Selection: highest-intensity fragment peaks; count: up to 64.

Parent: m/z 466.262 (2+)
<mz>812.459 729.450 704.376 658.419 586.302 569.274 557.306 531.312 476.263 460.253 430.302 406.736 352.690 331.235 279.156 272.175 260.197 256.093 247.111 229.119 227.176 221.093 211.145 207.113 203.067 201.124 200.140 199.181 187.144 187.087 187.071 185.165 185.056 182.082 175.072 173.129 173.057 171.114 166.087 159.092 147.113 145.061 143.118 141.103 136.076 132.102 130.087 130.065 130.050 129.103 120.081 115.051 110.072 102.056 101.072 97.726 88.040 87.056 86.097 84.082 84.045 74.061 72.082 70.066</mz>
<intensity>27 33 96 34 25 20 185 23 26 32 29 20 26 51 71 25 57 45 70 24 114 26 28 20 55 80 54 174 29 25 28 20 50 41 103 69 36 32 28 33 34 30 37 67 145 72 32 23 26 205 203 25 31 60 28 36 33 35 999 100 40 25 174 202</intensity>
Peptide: DSADLVAKL
How sure: 90%
Other candidates: n/a
Molecular formula: C40H70N10O15
Matched intensity: 40%
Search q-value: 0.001
Observed mass: 930.509 Da
Peptide ends: one end was not made by the enzyme
Residues the ladder does not order: D1-S2, D4-L5
Peaks accounted for:
132.10  y1
260.20  y2
331.24  y3
430.30  y4
658.42  y6
729.45  y7
203.07  b2
185.06  b2-H2O
256.09  b3-H2O
88.04  a1
175.07  a2
72.08  imm. V
84.08  imm. K-NH3
86.10  imm. L/I

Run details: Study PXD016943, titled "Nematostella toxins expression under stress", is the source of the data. The sample analysed here came from Nematostella vectensis. Conditions of this sample: material: whole polyps (3 females pooled); strain: North Carolina population; treatment: control (20 °C, normal conditions). Protein digestion was performed with trypsin. Spectra were recorded on Q Exactive using HCD fragmentation.